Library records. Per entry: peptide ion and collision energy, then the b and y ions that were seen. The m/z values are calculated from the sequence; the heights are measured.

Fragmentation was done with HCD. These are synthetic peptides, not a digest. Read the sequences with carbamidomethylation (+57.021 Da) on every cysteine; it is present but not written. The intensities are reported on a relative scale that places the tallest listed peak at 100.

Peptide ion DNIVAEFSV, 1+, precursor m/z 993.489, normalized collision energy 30
mz 642.309 abund 100 = b6
mz 343.161 abund 98 = b3
mz 442.230 abund 83 = b4
mz 513.267 abund 58 = b5
mz 789.378 abund 50 = b7
mz 876.410 abund 27 = b8
mz 230.077 abund 26 = b2
mz 552.266 abund 22 = y5
mz 352.187 abund 17 = y3
mz 651.335 abund 13 = y6
mz 481.229 abund 7 = y4
mz 205.118 abund 4 = y2
mz 764.419 abund 2 = y7

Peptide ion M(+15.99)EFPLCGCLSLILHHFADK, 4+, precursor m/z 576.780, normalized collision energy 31
mz 755.895 abund 100 = y13++
mz 590.827 abund 85 = y10++
mz 424.154 abund 76 = b3
mz 647.369 abund 63 = y11++
mz 634.291 abund 48 = b5
mz 521.206 abund 40 = b4
mz 835.911 abund 34 = y14++
mz 754.363 abund 32 = y6
mz 547.311 abund 31 = y9++
mz 867.447 abund 27 = y7
mz 727.385 abund 27 = y12++
mz 147.113 abund 27 = y1
mz 617.304 abund 25 = y5
mz 490.769 abund 24 = y8++
mz 277.085 abund 23 = b2
mz 480.245 abund 19 = y4
mz 557.610 abund 17 = y14+++
mz 980.531 abund 13 = y8
mz 794.321 abund 13 = b6
mz 1180.647 abund 12 = y10

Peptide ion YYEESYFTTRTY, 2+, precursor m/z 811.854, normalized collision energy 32
mz 1296.574 abund 100 = y10
mz 1038.489 abund 82 = y8
mz 788.394 abund 80 = y6
mz 1167.532 abund 63 = y9
mz 327.134 abund 56 = b2
mz 641.325 abund 54 = y5
mz 951.457 abund 52 = y7
mz 540.278 abund 21 = y4
mz 456.177 abund 20 = b3
mz 1459.638 abund 15 = y11
mz 439.230 abund 13 = y3
mz 283.129 abund 6 = y2
mz 585.219 abund 5 = b4
mz 182.081 abund 4 = y1
mz 672.251 abund 3 = b5
mz 1340.579 abund 3 = b10
mz 721.317 abund 1 = b11++
mz 1441.627 abund 1 = b11
mz 730.322 abund 1 = y11++